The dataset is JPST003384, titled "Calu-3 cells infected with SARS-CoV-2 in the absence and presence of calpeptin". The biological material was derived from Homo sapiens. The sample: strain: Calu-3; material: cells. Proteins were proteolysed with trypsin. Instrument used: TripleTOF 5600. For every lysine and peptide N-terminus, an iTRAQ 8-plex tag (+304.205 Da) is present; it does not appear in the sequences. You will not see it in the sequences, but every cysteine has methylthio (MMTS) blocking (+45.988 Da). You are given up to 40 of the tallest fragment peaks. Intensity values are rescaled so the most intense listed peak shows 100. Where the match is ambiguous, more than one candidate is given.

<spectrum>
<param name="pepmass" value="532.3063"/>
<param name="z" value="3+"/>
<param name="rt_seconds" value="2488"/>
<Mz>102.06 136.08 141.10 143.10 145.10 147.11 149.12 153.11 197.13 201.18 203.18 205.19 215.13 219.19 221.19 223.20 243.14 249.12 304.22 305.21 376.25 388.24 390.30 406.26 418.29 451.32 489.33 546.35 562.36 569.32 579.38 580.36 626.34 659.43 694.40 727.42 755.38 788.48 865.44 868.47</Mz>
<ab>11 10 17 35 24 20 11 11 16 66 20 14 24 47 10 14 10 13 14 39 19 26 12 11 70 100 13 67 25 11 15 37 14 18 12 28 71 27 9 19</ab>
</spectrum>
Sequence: TYGEIFEK, very likely, 90%
Elemental formula: C60[13C]14H115N15[15N]2O21
Monoisotopic mass: 1593.8864 Da
Precursor error: +6.7 ppm
Matched intensity: 35%
Cleavages seen: 7 of 7
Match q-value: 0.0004
Neutral mass: 1593.897 Da
Order not shown by the fragments: none
Assignments: Imm-Y (136.08), cleaved tag (305.21), b1 (406.26), y1 (451.32), y2-H2O (562.36), b2 (569.32), y2 (580.36), b3 (626.34), y3 (727.42), b4 (755.38), b5 (868.47)